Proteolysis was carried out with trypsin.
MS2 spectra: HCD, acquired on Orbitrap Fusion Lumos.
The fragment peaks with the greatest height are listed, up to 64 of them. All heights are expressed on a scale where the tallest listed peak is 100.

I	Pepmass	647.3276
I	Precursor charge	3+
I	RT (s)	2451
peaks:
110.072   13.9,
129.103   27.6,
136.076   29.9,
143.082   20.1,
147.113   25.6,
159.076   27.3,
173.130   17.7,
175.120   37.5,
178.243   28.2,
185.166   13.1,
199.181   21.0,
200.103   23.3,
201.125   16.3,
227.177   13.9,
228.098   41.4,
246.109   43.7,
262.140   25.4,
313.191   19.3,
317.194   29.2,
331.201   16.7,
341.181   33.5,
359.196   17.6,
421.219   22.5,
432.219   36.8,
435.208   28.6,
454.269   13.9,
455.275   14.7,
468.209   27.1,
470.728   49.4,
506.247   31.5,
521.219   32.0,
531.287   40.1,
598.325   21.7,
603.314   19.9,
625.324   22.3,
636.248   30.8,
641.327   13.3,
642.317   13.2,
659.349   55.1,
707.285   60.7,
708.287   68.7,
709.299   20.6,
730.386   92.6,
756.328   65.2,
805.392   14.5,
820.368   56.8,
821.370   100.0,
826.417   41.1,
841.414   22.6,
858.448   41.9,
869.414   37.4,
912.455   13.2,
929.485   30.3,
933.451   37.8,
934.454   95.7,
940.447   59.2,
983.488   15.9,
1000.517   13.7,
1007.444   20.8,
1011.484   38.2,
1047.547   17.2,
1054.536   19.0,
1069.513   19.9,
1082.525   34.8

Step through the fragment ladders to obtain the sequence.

Converting the precursor at m/z 647.3276 (3+) to neutral mass gives 1938.961 Da.

Reading the y ions from the C-terminus, with water plus a proton (19.018) as the start:
y1 175.120: +156.102 = R
y3 317.194: +142.074 = perhaps A + A
y4 432.219: +115.025 = D
y5 531.287: +99.068 = V
y6 659.349: +128.062 = Q
y7 730.386: +71.037 = A
y8 858.448: +128.062 = Q
y9 929.485: +71.037 = A
y10 1000.517: +71.032 = A
From the last y ion to the intact peptide (MH+): 939.45 = a stretch that the mass alone does not identify

The b series goes from the N-terminus, and its starting value is a proton (1.007):
b? 756.328: +755.321 = a stretch that the mass alone does not identify
b? 869.414: +113.086 = L/I
b? 940.447: +71.033 = A
b? 1011.484: +71.037 = A
b? 1082.525: +71.041 = A

So far the sequence reads <gap 755.321>LAAAQAQVD<gap 142.074>R, with masses in place of the unread parts. L = Leu or Ile.

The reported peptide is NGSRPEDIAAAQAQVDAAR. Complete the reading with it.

755.321 = NGSRPED (calculated 755.320)
142.074 = AA (calculated 142.074)
Peptide mass: 1938.951 Da (calculated).

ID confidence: 0.99
Matched peaks: AA internal = 143.08, y1 = 175.12, AQ internal = 200.10, y3 = 317.19, y8-NH3++ = 421.22, y4 = 432.22, b8++ = 435.21, b9++ = 470.73, b10++ = 506.25, y5 = 531.29, precursor-H2O+++ = 641.33, y6-NH3 = 642.32, y6 = 659.35, y7 = 730.39, b7 = 756.33, y8-NH3 = 841.41, y8 = 858.45, b8 = 869.41, y9-NH3 = 912.46, y9 = 929.49, b9 = 940.45, y10-NH3 = 983.49, y10 = 1000.52, b10 = 1011.48, y11-NH3 = 1054.54, b11 = 1082.53
Apparently also in the isolation window: TGSILLADGSDDK [z=2] - y1 = 147.11, b2 = 159.08, b3 = 246.11, y2 = 262.14, b4 = 359.20, y5 = 521.22, y6 = 636.25, y7 = 707.29, y8 = 820.37, y9 = 933.45